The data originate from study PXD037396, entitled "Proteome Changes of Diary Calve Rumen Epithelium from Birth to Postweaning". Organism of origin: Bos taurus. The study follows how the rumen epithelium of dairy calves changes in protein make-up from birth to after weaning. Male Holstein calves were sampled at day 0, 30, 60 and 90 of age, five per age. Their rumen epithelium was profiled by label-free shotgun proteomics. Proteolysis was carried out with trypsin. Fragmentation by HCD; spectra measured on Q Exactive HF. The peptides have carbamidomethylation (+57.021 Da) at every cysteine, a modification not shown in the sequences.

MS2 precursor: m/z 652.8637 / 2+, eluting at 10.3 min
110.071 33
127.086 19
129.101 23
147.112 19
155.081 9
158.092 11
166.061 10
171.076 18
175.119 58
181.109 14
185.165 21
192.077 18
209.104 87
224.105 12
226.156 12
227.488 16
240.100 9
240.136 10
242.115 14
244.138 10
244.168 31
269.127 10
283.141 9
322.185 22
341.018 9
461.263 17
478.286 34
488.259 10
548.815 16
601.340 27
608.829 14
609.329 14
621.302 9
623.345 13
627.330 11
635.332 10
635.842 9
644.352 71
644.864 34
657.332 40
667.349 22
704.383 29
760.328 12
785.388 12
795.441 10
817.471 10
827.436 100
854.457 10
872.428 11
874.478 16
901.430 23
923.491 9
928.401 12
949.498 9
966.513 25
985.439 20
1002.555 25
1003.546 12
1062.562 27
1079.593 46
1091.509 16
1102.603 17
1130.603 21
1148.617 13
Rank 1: AHLRPELGQQR
Match confidence: 0.99
Molecular formula: C55H93N21O16
Calculated monoisotopic mass: 1303.7109 Da
Precursor error: +1.5 ppm
Cleavages seen: 8 of 10
Protein match: Cysteine-rich tail protein 1 (CYSRT1, A0JNN6)
Location: 20-30
Precursor neutral mass: 1303.713 Da
Peak assignments: {"y1": 175.119, "y4": 488.259, "y5": 601.340, "y7": 827.436, "y9^2": 548.815, "b2": 209.104, "b3": 322.185, "b4": 478.286, "b6": 704.383, "b7": 817.471, "b8": 874.478, "b9": 1002.555, "b10": 1130.603, "y1-NH3": 158.092, "y8-NH3": 966.513, "y9-NH3": 1079.593, "y10-NH3^2": 608.829, "b4-NH3": 461.263, "a2": 181.109, "precursor-NH3^2": 644.352, "immonium H": 110.071, "y10-NH3^2 isotope": 609.329}